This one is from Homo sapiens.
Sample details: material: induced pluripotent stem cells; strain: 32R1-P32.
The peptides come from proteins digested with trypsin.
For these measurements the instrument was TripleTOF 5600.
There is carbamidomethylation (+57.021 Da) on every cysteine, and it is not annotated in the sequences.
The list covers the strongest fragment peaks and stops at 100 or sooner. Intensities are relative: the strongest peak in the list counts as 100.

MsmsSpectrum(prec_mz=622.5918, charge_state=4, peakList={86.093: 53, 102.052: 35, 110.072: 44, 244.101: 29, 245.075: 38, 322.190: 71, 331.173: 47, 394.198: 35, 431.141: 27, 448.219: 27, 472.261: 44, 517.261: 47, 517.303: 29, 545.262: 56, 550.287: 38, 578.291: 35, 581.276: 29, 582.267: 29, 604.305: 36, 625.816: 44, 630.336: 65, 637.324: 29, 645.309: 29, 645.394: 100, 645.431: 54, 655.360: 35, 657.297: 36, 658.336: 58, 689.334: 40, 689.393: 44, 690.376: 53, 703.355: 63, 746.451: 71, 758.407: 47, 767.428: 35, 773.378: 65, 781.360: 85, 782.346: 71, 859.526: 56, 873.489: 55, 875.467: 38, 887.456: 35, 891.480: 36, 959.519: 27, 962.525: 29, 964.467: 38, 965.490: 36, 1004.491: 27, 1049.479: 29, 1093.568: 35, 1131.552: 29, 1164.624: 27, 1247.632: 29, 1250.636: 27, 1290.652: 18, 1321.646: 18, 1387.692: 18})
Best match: EREQNVLHMLHQILTPFLLR
Certainty: 0.90
Modified residues: none
Formula: C112H183N33O29S
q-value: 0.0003
Protein match: Lymphoid-specific helicase (HELLS, Q9NRZ9)
Observed mass: 2486.338 Da
Order not shown by the fragments: E1-N5, V6-L10, Q12-I13, T15-R20
Assigned peaks: [(110.072, "imm. H"), (625.816, "b(10)++"), (657.297, "b(5)"), (746.451, "y(6)"), (859.526, "y(7)"), (1250.636, "b(10)"), (1387.692, "b(11)")]